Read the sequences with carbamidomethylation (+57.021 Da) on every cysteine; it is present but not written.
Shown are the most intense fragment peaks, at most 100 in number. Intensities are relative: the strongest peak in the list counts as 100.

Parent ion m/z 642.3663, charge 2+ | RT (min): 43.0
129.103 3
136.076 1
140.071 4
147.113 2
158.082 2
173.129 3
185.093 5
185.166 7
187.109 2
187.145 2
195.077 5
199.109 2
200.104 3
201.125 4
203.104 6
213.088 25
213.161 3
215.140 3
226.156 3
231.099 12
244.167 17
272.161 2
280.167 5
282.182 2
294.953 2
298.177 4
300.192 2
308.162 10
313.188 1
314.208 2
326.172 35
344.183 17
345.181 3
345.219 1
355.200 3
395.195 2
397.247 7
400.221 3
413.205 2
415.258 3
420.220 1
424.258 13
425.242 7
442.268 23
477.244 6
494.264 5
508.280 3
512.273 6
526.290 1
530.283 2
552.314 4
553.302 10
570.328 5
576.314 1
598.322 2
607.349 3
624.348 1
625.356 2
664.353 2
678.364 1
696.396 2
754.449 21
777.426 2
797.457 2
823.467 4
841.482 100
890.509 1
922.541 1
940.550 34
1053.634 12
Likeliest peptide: Q[Deamidated]TLVSLAQPTPK
Probability: 99%
Alternatives: -
Chemical formula: C57H98N14O19; Theoretical neutral mass: 1282.7133 Da; Error: +3.7 ppm; Bonds covered: 9 of 11; Organism: Homo sapiens; Precursor neutral mass: 1282.718 Da
Annotation: y1-H2O = 129.103, y1 = 147.113, SL-CO internal = 173.129, LV-CO internal = 185.166, VS internal = 187.109, TL-CO internal = 187.145, PT internal = 199.109, AQ internal = 200.104, SL internal = 201.125, a2 = 203.104, b2-H2O = 213.088, LV internal = 213.161, TL internal = 215.140, y2-H2O = 226.156, b2 = 231.099, y2 = 244.167, SLA internal = 272.161, LVS-H2O internal = 282.182, LVS internal = 300.192, LAQ internal = 313.188, TLV internal = 314.208, b3-H2O = 326.172, b3 = 344.183, y3 = 345.219, SLAQ internal = 400.221, y4-H2O = 424.258, b4-H2O = 425.242, y4 = 442.268, b5-H2O = 512.273, b5 = 530.283, y5-H2O = 552.314, y5-NH3 = 553.302, y5 = 570.328, b6-H2O = 625.356, b7-H2O = 696.396, y7 = 754.449, y8-H2O = 823.467, y8 = 841.482, y9-H2O = 922.541, y9 = 940.550, y10 = 1053.634

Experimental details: The sample is from Homo sapiens. Proteins were subjected to digestion with trypsin. Acquired with HCD fragmentation.